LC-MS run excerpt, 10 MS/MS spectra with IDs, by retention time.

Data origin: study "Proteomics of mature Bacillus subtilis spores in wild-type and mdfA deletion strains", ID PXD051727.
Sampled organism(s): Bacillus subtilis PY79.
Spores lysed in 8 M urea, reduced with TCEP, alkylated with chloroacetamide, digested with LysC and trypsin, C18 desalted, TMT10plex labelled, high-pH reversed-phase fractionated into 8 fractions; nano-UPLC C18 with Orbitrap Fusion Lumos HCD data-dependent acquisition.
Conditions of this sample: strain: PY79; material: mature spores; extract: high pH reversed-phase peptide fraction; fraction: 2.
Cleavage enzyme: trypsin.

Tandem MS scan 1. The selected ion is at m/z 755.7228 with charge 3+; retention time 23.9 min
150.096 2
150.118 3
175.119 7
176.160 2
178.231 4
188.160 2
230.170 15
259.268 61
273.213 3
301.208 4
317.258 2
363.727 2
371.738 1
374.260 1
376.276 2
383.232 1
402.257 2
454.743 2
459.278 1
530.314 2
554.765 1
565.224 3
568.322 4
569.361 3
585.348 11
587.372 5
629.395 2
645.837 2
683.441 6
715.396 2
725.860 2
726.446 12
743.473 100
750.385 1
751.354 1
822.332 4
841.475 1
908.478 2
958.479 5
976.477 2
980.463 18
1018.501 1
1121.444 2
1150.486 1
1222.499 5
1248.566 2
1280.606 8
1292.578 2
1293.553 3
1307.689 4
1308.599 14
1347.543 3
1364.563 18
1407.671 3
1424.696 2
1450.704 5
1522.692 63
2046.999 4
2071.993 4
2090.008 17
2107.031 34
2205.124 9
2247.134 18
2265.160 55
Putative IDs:
1) (tmt)-ATGAGQQDQAEVDPNK(tmt)R with a sodium ion in place of a proton (+21.982 Da); the site is not settled (90%)
Protein's organism: Bacillus subtilis
What each peak is:
150.096 2 unknown
150.118 3 unknown
175.119 7 y1+
176.160 2 unknown
178.231 4 unknown
188.160 2 unknown
230.170 15 cleaved tag
259.268 61 unknown
273.213 3 a1+
301.208 4 b1+
317.258 2 unknown
363.727 2 y4-NH3++
371.738 1 unknown
374.260 1 a2+
376.276 2 unknown
383.232 1 unknown
402.257 2 b2+
454.743 2 unknown
459.278 1 b3+
530.314 2 b4+
554.765 1 unknown
565.224 3 unknown
568.322 4 unknown
569.361 3 int. PNK(tmt)
585.348 11 unknown
587.372 5 unknown
629.395 2 y3-NH3+
645.837 2 unknown
683.441 6 unknown
715.396 2 b6+
725.860 2 unknown
726.446 12 y4-NH3+
743.473 100 y4+
750.385 1 unknown
751.354 1 unknown
822.332 4 unknown
841.475 1 y5-NH3+
908.478 2 unknown
958.479 5 unknown
976.477 2 unknown
980.463 18 b8+
1018.501 1 unknown
1121.444 2 unknown
1150.486 1 unknown
1222.499 5 unknown
1248.566 2 unknown
1280.606 8 a11+
1292.578 2 unknown
1293.553 3 unknown
1307.689 4 unknown
1308.599 14 b11+
1347.543 3 unknown
1364.563 18 unknown
1407.671 3 b12+
1424.696 2 unknown
1450.704 5 unknown
1522.692 63 b13+
2046.999 4 unknown
2071.993 4 unknown
2090.008 17 unknown
2107.031 34 unknown
2205.124 9 unknown
2247.134 18 unknown
2265.160 55 p+

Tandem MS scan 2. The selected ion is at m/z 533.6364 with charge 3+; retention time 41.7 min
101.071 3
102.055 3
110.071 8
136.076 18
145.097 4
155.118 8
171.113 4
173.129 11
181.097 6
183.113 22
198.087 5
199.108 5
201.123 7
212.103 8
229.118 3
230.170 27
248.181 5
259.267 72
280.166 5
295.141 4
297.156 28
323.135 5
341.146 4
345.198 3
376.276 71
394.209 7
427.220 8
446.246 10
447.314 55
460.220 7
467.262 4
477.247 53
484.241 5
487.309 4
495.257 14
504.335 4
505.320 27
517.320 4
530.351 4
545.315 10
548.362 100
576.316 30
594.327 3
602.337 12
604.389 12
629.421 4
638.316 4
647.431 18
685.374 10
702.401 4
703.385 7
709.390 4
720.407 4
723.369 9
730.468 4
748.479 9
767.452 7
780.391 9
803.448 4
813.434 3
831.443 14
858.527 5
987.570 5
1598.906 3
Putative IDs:
1) (tmt)-DTVGTQYVEK(tmt) with an M+1 precursor (99%)
Intensity explained: 30%; Protein's organism: Bacillus subtilis; Order not shown by the fragments: none
What each peak is:
101.071 3 imm. Q
102.055 3 imm. E
110.071 8 unknown
136.076 18 imm. Y
145.097 4 unknown
155.118 8 unknown
171.113 4 unknown
173.129 11 unknown
181.097 6 unknown
183.113 22 unknown
198.087 5 unknown
199.108 5 unknown
201.123 7 unknown
212.103 8 unknown
229.118 3 unknown
230.170 27 cleaved tag
248.181 5 unknown
259.267 72 unknown
280.166 5 unknown
295.141 4 unknown
297.156 28 unknown
323.135 5 unknown
341.146 4 unknown
345.198 3 b1+
376.276 71 y1+
394.209 7 unknown
427.220 8 unknown
446.246 10 b2+
447.314 55 unknown
460.220 7 unknown
467.262 4 unknown
477.247 53 unknown
484.241 5 unknown
487.309 4 y2-H2O+
495.257 14 unknown
504.335 4 unknown
505.320 27 y2+
517.320 4 a3+
530.351 4 unknown
545.315 10 b3+
548.362 100 unknown
576.316 30 unknown
594.327 3 unknown
602.337 12 b4+
604.389 12 y3+
629.421 4 unknown
638.316 4 unknown
647.431 18 unknown
685.374 10 b5-H2O+
702.401 4 unknown
703.385 7 b5+
709.390 4 unknown
720.407 4 unknown
723.369 9 unknown
730.468 4 unknown
748.479 9 unknown
767.452 7 y4+
780.391 9 unknown
803.448 4 a6+
813.434 3 b6-H2O+
831.443 14 b6+
858.527 5 unknown
987.570 5 unknown
1598.906 3 unknown

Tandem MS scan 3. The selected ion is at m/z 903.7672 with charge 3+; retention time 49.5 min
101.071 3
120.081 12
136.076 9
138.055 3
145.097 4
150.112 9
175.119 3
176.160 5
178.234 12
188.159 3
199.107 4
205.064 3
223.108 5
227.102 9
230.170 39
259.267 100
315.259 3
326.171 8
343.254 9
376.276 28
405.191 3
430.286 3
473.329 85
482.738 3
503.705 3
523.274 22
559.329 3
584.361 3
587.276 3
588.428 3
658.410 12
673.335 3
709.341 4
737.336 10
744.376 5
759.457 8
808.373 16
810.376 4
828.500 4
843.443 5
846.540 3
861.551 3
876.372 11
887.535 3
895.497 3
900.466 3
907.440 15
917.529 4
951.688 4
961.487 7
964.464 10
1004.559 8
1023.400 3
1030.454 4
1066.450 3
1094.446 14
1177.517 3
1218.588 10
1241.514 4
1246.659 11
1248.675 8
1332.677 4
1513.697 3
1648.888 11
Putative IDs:
1) TADTTRDDM(ox)AFLSYTSGTTGQPK(tmt) (90%)
Intensity explained: 40%; Protein's organism: Bacillus subtilis; Order not shown by the fragments: T1-D8, L12-T15, G17-T18, G20-Q21
What each peak is:
101.071 3 imm. Q
120.081 12 imm. F
136.076 9 imm. Y
138.055 3 unknown
145.097 4 a2+
150.112 9 unknown
175.119 3 unknown
176.160 5 unknown
178.234 12 unknown
188.159 3 unknown
199.107 4 unknown
205.064 3 unknown
223.108 5 unknown
227.102 9 unknown
230.170 39 cleaved tag
259.267 100 unknown
315.259 3 unknown
326.171 8 unknown
343.254 9 unknown
376.276 28 y1+
405.191 3 unknown
430.286 3 unknown
473.329 85 y2+
482.738 3 unknown
503.705 3 unknown
523.274 22 unknown
559.329 3 unknown
584.361 3 y3-NH3+
587.276 3 unknown
588.428 3 unknown
658.410 12 y4+
673.335 3 unknown
709.341 4 unknown
737.336 10 unknown
744.376 5 unknown
759.457 8 y5+
808.373 16 unknown
810.376 4 unknown
828.500 4 unknown
843.443 5 unknown
846.540 3 unknown
861.551 3 unknown
876.372 11 b8+
887.535 3 unknown
895.497 3 unknown
900.466 3 unknown
907.440 15 unknown
917.529 4 y7+
951.688 4 unknown
961.487 7 unknown
964.464 10 unknown
1004.559 8 y8+
1023.400 3 b9+
1030.454 4 unknown
1066.450 3 a10+
1094.446 14 b10+
1177.517 3 b11-CH4SO+
1218.588 10 unknown
1241.514 4 b11+
1246.659 11 unknown
1248.675 8 unknown
1332.677 4 unknown
1513.697 3 unknown
1648.888 11 unknown

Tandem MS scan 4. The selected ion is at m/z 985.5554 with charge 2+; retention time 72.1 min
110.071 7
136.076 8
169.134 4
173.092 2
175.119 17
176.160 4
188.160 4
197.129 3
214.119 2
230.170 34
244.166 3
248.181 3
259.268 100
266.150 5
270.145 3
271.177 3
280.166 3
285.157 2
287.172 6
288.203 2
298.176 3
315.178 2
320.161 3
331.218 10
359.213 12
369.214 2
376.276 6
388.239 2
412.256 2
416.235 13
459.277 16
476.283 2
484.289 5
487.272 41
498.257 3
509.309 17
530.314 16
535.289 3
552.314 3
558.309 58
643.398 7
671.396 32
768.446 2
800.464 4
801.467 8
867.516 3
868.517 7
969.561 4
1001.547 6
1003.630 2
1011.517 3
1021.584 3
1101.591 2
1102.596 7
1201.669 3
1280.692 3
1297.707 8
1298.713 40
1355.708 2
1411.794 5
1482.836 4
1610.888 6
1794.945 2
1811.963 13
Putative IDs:
1) (tmt)-EGAALPVTAEEGINVIR with an M+2 precursor (98%)
Intensity explained: 53%; Protein's organism: Bacillus subtilis; Order not shown by the fragments: T8-E10, E11-V15
What each peak is:
110.071 7 unknown
136.076 8 unknown
169.134 4 unknown
173.092 2 unknown
175.119 17 y1+
176.160 4 unknown
188.160 4 unknown
197.129 3 unknown
214.119 2 unknown
230.170 34 cleaved tag
244.166 3 unknown
248.181 3 unknown
259.268 100 unknown
266.150 5 unknown
270.145 3 unknown
271.177 3 y2-NH3+
280.166 3 int. PVT-H2O
285.157 2 int. GIN
287.172 6 unknown
288.203 2 y2+
298.176 3 int. PVT
315.178 2 unknown
320.161 3 unknown
331.218 10 a1+
359.213 12 b1+
369.214 2 int. PVTA
376.276 6 unknown
388.239 2 a2+
412.256 2 unknown
416.235 13 b2+
459.277 16 a3+
476.283 2 unknown
484.289 5 y4-NH3+
487.272 41 b3+
498.257 3 int. PVTAE
509.309 17 unknown
530.314 16 a4+
535.289 3 unknown
552.314 3 unknown
558.309 58 b4+
643.398 7 a5+
671.396 32 b5+
768.446 2 b6+
800.464 4 y7+
801.467 8 y7+ isotope
867.516 3 b7+
868.517 7 b7+ isotope
969.561 4 unknown
1001.547 6 unknown
1003.630 2 unknown
1011.517 3 unknown
1021.584 3 b9-H2O+
1101.591 2 y10+
1102.596 7 y10+ isotope
1201.669 3 unknown
1280.692 3 y12-NH3+
1297.707 8 unknown
1298.713 40 unknown
1355.708 2 unknown
1411.794 5 unknown
1482.836 4 unknown
1610.888 6 unknown
1794.945 2 unknown
1811.963 13 unknown

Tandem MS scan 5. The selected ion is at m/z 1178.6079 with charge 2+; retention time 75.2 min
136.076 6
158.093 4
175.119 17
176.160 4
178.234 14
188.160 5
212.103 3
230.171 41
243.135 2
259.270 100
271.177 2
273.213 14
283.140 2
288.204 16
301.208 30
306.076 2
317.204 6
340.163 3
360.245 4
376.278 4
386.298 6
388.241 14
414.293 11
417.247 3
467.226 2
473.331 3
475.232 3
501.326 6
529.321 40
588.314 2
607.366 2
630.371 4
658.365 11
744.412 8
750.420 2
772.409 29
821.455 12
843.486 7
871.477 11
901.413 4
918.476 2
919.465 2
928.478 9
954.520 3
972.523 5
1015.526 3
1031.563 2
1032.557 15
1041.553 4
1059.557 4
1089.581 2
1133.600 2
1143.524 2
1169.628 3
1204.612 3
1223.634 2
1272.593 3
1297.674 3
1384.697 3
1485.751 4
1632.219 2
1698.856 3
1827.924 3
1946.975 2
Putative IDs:
1) (tmt)-AIDENVTSYTPNAGYLELR with an M+1 precursor (99%)
Intensity explained: 61%; Protein's organism: Bacillus subtilis; Order not shown by the fragments: P11-N12, G14-L16
What each peak is:
136.076 6 imm. Y
158.093 4 y1-NH3+
175.119 17 y1+
176.160 4 unknown
178.234 14 unknown
188.160 5 unknown
212.103 3 int. PN
230.171 41 cleaved tag
243.135 2 int. LE
259.270 100 unknown
271.177 2 y2-NH3+
273.213 14 a1+
283.140 2 int. PNA
288.204 16 y2+
301.208 30 b1+
306.076 2 unknown
317.204 6 unknown
340.163 3 int. PNAG
360.245 4 unknown
376.278 4 unknown
386.298 6 a2+
388.241 14 unknown
414.293 11 b2+
417.247 3 y3+
467.226 2 unknown
473.331 3 unknown
475.232 3 unknown
501.326 6 a3+
529.321 40 b3+
588.314 2 unknown
607.366 2 unknown
630.371 4 a4+
658.365 11 b4+
744.412 8 a5+
750.420 2 y6+
772.409 29 b5+
821.455 12 y7+
843.486 7 a6+
871.477 11 b6+
901.413 4 unknown
918.476 2 y8-NH3+
919.465 2 unknown
928.478 9 unknown
954.520 3 b7-H2O+
972.523 5 b7+
1015.526 3 y9-NH3+
1031.563 2 a8+
1032.557 15 y9+
1041.553 4 b8-H2O+
1059.557 4 b8+
1089.581 2 unknown
1133.600 2 y10+
1143.524 2 unknown
1169.628 3 unknown
1204.612 3 b9-H2O+
1223.634 2 unknown
1272.593 3 unknown
1297.674 3 unknown
1384.697 3 unknown
1485.751 4 unknown
1632.219 2 unknown
1698.856 3 unknown
1827.924 3 unknown
1946.975 2 unknown

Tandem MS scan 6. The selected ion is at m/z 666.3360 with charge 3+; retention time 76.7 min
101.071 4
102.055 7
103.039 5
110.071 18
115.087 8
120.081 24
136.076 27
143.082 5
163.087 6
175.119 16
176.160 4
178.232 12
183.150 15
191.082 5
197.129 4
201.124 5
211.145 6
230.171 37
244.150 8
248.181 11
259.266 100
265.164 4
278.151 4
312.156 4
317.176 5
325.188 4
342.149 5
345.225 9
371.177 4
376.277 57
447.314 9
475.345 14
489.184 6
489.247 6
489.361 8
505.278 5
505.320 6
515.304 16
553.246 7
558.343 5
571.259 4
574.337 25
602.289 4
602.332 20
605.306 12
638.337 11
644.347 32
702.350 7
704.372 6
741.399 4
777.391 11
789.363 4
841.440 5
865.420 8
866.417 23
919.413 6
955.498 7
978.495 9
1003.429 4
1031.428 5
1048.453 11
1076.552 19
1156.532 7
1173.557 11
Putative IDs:
1) (tmt)-LGDEPVDTYSLESWR with an M+1 precursor (99%)
Intensity explained: 21%; Protein's organism: Bacillus subtilis; Order not shown by the fragments: L1-D3, T8-Y9, S10-W14
What each peak is:
101.071 4 unknown
102.055 7 imm. E
103.039 5 unknown
110.071 18 unknown
115.087 8 unknown
120.081 24 unknown
136.076 27 imm. Y
143.082 5 unknown
163.087 6 unknown
175.119 16 y1+
176.160 4 unknown
178.232 12 unknown
183.150 15 unknown
191.082 5 unknown
197.129 4 unknown
201.124 5 unknown
211.145 6 unknown
230.171 37 cleaved tag
244.150 8 unknown
248.181 11 unknown
259.266 100 unknown
265.164 4 unknown
278.151 4 unknown
312.156 4 unknown
317.176 5 unknown
325.188 4 unknown
342.149 5 unknown
345.225 9 unknown
371.177 4 unknown
376.277 57 unknown
447.314 9 unknown
475.345 14 unknown
489.184 6 unknown
489.247 6 unknown
489.361 8 unknown
505.278 5 unknown
505.320 6 unknown
515.304 16 b3+
553.246 7 unknown
558.343 5 unknown
571.259 4 unknown
574.337 25 unknown
602.289 4 unknown
602.332 20 unknown
605.306 12 unknown
638.337 11 unknown
644.347 32 b4+
702.350 7 unknown
704.372 6 unknown
741.399 4 b5+
777.391 11 y6+
789.363 4 unknown
841.440 5 unknown
865.420 8 unknown
866.417 23 unknown
919.413 6 unknown
955.498 7 b7+
978.495 9 unknown
1003.429 4 unknown
1031.428 5 unknown
1048.453 11 unknown
1076.552 19 unknown
1156.532 7 y9+
1173.557 11 unknown

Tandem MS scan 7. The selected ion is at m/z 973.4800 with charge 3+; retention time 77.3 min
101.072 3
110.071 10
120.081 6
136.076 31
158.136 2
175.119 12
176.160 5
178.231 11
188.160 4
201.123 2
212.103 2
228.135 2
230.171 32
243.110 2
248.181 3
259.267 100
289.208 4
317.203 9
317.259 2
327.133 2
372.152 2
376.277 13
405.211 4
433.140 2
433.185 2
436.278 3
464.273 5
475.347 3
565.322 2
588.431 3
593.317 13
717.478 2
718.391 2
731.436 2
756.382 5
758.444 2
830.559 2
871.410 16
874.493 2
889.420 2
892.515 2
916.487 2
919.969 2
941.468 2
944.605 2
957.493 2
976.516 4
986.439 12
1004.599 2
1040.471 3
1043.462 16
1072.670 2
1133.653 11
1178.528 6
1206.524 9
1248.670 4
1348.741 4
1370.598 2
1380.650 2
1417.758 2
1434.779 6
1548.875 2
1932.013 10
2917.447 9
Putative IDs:
1) (tmt)-SFEYDN(deam)GYYISVDEIK(tmt)ETER with an M+2 precursor (90%)
Intensity explained: 48%; Protein's organism: Bacillus subtilis; Order not shown by the fragments: Y9-I10, S11-V12, I15-E17, T18-E19
What each peak is:
101.072 3 unknown
110.071 10 unknown
120.081 6 imm. F
136.076 31 imm. Y
158.136 2 unknown
175.119 12 y1+
176.160 5 unknown
178.231 11 unknown
188.160 4 unknown
201.123 2 unknown
212.103 2 unknown
228.135 2 unknown
230.171 32 cleaved tag
243.110 2 unknown
248.181 3 unknown
259.267 100 unknown
289.208 4 a1+
317.203 9 b1+
317.259 2 unknown
327.133 2 unknown
372.152 2 unknown
376.277 13 unknown
405.211 4 y3+
433.140 2 unknown
433.185 2 unknown
436.278 3 a2+
464.273 5 b2+
475.347 3 unknown
565.322 2 a3+
588.431 3 unknown
593.317 13 b3+
717.478 2 unknown
718.391 2 unknown
731.436 2 unknown
756.382 5 b4+
758.444 2 unknown
830.559 2 unknown
871.410 16 b5+
874.493 2 y5-NH3+
889.420 2 unknown
892.515 2 unknown
916.487 2 unknown
919.969 2 unknown
941.468 2 unknown
944.605 2 unknown
957.493 2 y14-NH3++
976.516 4 unknown
986.439 12 b6+
1004.599 2 y6+
1040.471 3 unknown
1043.462 16 b7+
1072.670 2 unknown
1133.653 11 y7+
1178.528 6 a8+
1206.524 9 b8+
1248.670 4 y8+
1348.741 4 unknown
1370.598 2 unknown
1380.650 2 unknown
1417.758 2 y10-NH3+
1434.779 6 y10+
1548.875 2 unknown
1932.013 10 unknown
2917.447 9 unknown

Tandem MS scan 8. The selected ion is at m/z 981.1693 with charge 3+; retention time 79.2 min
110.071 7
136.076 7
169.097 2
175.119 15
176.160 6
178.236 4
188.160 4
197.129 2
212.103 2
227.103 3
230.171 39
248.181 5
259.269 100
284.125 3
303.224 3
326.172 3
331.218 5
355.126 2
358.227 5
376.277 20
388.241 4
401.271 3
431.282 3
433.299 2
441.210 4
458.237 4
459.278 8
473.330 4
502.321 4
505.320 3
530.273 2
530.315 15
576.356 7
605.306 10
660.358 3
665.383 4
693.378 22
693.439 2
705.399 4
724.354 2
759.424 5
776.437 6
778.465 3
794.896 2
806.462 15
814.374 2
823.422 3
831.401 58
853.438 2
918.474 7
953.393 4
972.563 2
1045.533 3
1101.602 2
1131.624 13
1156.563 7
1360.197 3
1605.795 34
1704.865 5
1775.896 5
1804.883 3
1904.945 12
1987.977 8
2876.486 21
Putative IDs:
1) (tmt)-TGTQSVDRESLSDVAEM(ox)LAEAEK(tmt) with an M+1 precursor (99%)
Intensity explained: 30%; Protein's organism: Bacillus subtilis; Order not shown by the fragments: T3-D7, R8-D13, M17-L18
What each peak is:
110.071 7 unknown
136.076 7 unknown
169.097 2 unknown
175.119 15 unknown
176.160 6 unknown
178.236 4 unknown
188.160 4 unknown
197.129 2 unknown
212.103 2 unknown
227.103 3 unknown
230.171 39 cleaved tag
248.181 5 unknown
259.269 100 unknown
284.125 3 unknown
303.224 3 a1+
326.172 3 unknown
331.218 5 b1+
355.126 2 unknown
358.227 5 unknown
376.277 20 y1+
388.241 4 b2+
401.271 3 unknown
431.282 3 unknown
433.299 2 unknown
441.210 4 unknown
458.237 4 int. SVDR
459.278 8 unknown
473.330 4 unknown
502.321 4 unknown
505.320 3 y2+
530.273 2 unknown
530.315 15 unknown
576.356 7 y3+
605.306 10 unknown
660.358 3 unknown
665.383 4 unknown
693.378 22 unknown
693.439 2 unknown
705.399 4 y4+
724.354 2 unknown
759.424 5 unknown
776.437 6 y5+
778.465 3 unknown
794.896 2 unknown
806.462 15 unknown
814.374 2 unknown
823.422 3 unknown
831.401 58 unknown
853.438 2 unknown
918.474 7 b7+
953.393 4 unknown
972.563 2 y7-CH4SO+
1045.533 3 unknown
1101.602 2 y8-CH4SO+
1131.624 13 unknown
1156.563 7 unknown
1360.197 3 unknown
1605.795 34 b13+
1704.865 5 b14+
1775.896 5 b15+
1804.883 3 unknown
1904.945 12 b16+
1987.977 8 b17-CH4SO+
2876.486 21 unknown

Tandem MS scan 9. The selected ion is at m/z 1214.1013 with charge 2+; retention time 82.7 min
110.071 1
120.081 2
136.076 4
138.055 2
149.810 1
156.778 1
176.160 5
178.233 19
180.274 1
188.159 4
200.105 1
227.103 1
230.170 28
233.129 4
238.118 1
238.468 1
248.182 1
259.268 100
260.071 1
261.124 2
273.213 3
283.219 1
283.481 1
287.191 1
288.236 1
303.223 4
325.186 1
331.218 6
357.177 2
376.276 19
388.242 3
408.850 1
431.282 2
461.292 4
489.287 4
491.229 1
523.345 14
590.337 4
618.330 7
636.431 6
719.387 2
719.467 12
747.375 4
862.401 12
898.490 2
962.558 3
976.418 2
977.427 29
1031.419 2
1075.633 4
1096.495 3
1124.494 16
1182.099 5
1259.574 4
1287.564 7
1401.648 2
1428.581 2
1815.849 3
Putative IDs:
1) (tmt)-TGTEEDDFYLQDM(ox)IFK(tmt) with an M+1 precursor (99%)
Intensity explained: 52%; Protein's organism: Bacillus subtilis; Order not shown by the fragments: L10-Q11, D12-M13
What each peak is:
110.071 1 unknown
120.081 2 imm. F
136.076 4 imm. Y
138.055 2 unknown
149.810 1 unknown
156.778 1 unknown
176.160 5 unknown
178.233 19 unknown
180.274 1 unknown
188.159 4 unknown
200.105 1 unknown
227.103 1 unknown
230.170 28 cleaved tag
233.129 4 unknown
238.118 1 unknown
238.468 1 unknown
248.182 1 unknown
259.268 100 unknown
260.071 1 unknown
261.124 2 unknown
273.213 3 unknown
283.219 1 unknown
283.481 1 unknown
287.191 1 unknown
288.236 1 unknown
303.223 4 a1+
325.186 1 unknown
331.218 6 b1+
357.177 2 int. LQD
376.276 19 y1+
388.242 3 b2+
408.850 1 unknown
431.282 2 unknown
461.292 4 a3+
489.287 4 b3+
491.229 1 unknown
523.345 14 y2+
590.337 4 a4+
618.330 7 b4+
636.431 6 y3+
719.387 2 unknown
719.467 12 y4-CH4SO+
747.375 4 b5+
862.401 12 b6+
898.490 2 y5+
962.558 3 y6-CH4SO+
976.418 2 unknown
977.427 29 b7+
1031.419 2 unknown
1075.633 4 y7-CH4SO+
1096.495 3 a8+
1124.494 16 b8+
1182.099 5 unknown
1259.574 4 unknown
1287.564 7 b9+
1401.648 2 unknown
1428.581 2 unknown
1815.849 3 unknown

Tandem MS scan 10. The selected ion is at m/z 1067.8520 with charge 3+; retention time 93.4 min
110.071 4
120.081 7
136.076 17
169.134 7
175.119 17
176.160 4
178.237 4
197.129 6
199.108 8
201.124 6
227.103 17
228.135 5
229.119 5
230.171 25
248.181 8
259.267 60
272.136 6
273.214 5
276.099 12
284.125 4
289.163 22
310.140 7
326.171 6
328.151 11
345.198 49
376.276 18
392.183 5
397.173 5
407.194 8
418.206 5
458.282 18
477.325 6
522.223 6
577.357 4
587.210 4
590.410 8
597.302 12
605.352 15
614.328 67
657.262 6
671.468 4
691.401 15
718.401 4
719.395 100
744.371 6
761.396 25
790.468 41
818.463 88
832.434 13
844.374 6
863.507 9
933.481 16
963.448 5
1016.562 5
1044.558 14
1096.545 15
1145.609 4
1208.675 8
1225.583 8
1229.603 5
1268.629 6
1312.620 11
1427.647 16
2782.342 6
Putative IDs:
1) (tmt)-N(deam)LFNVPETSSNLDIN(deam)SEYTAFPVENR (95%)
Intensity explained: 76%; Protein's organism: Bacillus subtilis; Order not shown by the fragments: P6-E7, S9-I14, P22-V23
What each peak is:
110.071 4 unknown
120.081 7 imm. F
136.076 17 imm. Y
169.134 7 int. VP-CO
175.119 17 y1+
176.160 4 unknown
178.237 4 unknown
197.129 6 int. VP
199.108 8 int. PE-CO
201.124 6 int. LD-CO
227.103 17 int. PE
228.135 5 int. NL
229.119 5 int. LD
230.171 25 cleaved tag
248.181 8 unknown
259.267 60 unknown
272.136 6 y2-NH3+
273.214 5 unknown
276.099 12 unknown
284.125 4 unknown
289.163 22 y2+
310.140 7 int. PET-H2O
326.171 6 int. VPE
328.151 11 int. PET
345.198 49 b1+
376.276 18 unknown
392.183 5 unknown
397.173 5 unknown
407.194 8 unknown
418.206 5 y3+
458.282 18 b2+
477.325 6 unknown
522.223 6 unknown
577.357 4 a3+
587.210 4 unknown
590.410 8 unknown
597.302 12 y5-NH3+
605.352 15 b3+
614.328 67 y5+
657.262 6 unknown
671.468 4 unknown
691.401 15 a4+
718.401 4 unknown
719.395 100 b4+
744.371 6 y6-NH3+
761.396 25 y6+
790.468 41 a5+
818.463 88 b5+
832.434 13 y7+
844.374 6 unknown
863.507 9 unknown
933.481 16 y8+
963.448 5 unknown
1016.562 5 a7+
1044.558 14 b7+
1096.545 15 y9+
1145.609 4 b8+
1208.675 8 unknown
1225.583 8 y10+
1229.603 5 unknown
1268.629 6 unknown
1312.620 11 y11+
1427.647 16 y12+
2782.342 6 unknown